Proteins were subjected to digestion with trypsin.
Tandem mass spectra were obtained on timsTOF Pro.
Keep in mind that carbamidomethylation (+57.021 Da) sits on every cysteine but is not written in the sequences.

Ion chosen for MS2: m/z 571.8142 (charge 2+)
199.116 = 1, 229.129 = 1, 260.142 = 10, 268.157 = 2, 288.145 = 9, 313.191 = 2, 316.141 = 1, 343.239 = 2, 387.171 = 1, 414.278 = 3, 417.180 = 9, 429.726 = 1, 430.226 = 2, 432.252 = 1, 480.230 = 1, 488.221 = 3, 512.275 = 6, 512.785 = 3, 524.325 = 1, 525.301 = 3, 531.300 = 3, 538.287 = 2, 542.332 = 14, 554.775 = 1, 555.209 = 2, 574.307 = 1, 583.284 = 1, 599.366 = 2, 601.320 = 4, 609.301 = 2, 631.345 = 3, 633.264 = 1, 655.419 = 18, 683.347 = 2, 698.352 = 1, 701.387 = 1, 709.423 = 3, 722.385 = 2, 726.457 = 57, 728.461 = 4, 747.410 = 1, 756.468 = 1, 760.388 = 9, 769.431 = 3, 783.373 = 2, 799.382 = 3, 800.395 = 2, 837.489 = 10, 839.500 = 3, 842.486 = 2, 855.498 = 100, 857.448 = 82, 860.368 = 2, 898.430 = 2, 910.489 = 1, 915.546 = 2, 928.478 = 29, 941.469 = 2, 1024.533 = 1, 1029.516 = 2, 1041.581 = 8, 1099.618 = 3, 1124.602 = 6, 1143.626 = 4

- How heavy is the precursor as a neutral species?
  Neutral mass: 1141.614 Da; formula: (m/z − 1.00728) × 2.

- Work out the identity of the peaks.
  343.239  y3
414.278  y4
542.332  y5
655.419  y6
726.457  y7
855.498  y8
1041.581  y9
417.180  b3
488.221  b4
800.395  b7
525.301  y5-NH3
709.423  y7-NH3
837.489  y8-H2O
512.785  y9-NH3^2+
583.284  b5-H2O
783.373  b7-NH3
260.142  a2
313.191  internal-AIQ
387.171  internal-WEA

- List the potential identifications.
    TWEAIQAPVK: 0.99

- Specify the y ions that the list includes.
  y3, y4, y5, y6, y7, y8 and y9.

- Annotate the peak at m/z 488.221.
  Peak at m/z 488.221, assigned b4: the first 4 residues (TWEA), charge 1+.